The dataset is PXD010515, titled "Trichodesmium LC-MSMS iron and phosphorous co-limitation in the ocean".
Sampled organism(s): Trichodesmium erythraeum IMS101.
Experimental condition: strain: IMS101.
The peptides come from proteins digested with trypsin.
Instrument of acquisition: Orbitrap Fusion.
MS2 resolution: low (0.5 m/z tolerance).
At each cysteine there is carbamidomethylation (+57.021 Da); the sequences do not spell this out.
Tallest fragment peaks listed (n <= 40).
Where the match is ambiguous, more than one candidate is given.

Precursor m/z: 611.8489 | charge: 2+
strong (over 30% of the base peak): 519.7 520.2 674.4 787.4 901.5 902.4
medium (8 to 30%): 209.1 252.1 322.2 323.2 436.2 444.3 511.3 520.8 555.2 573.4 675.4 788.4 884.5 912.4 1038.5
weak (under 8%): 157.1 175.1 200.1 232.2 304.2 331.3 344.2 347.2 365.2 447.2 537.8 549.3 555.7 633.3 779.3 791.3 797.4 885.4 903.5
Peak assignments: y_8 (901.5), y_7 (787.4), y_6 (674.4), y_9²⁺ (519.7), y_8 M+1 (902.4), b_3 (322.2), y_7 M+1 (788.4), y_6 M+1 (675.4), b_4 (436.2), y_4 (444.3), y_8-NH3 (884.5), y_5 (573.4), y_9 (1038.5), y_2 (232.2), b_3-H2O (304.2), y_10²⁺ (555.7), y_3 (331.3), y_8-NH3 M+1 (885.4), y_1 (175.1), b_5 (549.3), b_7 (779.3), b_6-NH3 (633.3)
Interpretation: IAHNITELVGR
Assignment confidence: 99%
Modifications: none
Theoretical neutral mass: 1221.6830 Da
Precursor error: +0.2 ppm
Explained intensity: 74%
Cleavages seen: 10 of 10
From protein: Cysteine synthase (Tery_1235, Q116I9)
Protein positions: 3-13